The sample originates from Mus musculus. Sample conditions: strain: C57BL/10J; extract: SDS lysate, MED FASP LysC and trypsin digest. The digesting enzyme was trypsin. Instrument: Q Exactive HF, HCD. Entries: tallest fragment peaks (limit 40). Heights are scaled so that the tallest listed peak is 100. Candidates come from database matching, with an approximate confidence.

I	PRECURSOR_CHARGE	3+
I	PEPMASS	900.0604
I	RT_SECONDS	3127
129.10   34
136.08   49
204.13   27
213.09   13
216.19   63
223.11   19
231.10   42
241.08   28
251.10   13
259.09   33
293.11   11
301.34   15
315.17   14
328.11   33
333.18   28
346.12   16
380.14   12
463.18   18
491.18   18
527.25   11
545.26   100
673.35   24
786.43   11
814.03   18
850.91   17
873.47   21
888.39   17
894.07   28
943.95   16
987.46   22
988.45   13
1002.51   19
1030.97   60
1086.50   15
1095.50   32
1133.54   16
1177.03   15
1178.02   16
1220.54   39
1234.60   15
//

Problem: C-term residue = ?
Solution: Lysine [K].

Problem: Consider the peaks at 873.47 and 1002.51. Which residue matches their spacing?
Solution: Gap 129.04: glutamate (E), residue mass 129.04.

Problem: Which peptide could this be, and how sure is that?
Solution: EESYESSGEHESLTMESLKPDEGK
Confidence in the match: 0.99
Lower-ranked matches: nothing close

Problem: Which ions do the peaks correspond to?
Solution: 129.10 (y1-H2O) | 136.08 (imm(Y)) | 204.13 (y2) | 213.09 (internal-PD) | 223.11 (internal-SY-CO) | 231.10 (a2) | 241.08 (b2-H2O) | 251.10 (internal-SY) | 259.09 (b2) | 293.11 (internal-YE) | 315.17 (y3-H2O) | 328.11 (b3-H2O) | 333.18 (y3) | 346.12 (b3) | 380.14 (internal-ESY) | 491.18 (b4-H2O) | 527.25 (y5-H2O) | 545.26 (y5) | 673.35 (y6) | 786.43 (y7) | 814.03 (y22+++) | 850.91 (y15++) | 873.47 (y8) | 894.07 (p-H2O+++) | 943.95 (y17++) | 987.46 (y18++) | 1002.51 (y9) | 1030.97 (y19++) | 1086.50 (y20-H2O++) | 1095.50 (y20++) | 1133.54 (y10) | 1177.03 (y21++) | 1220.54 (y22++) | 1234.60 (y11)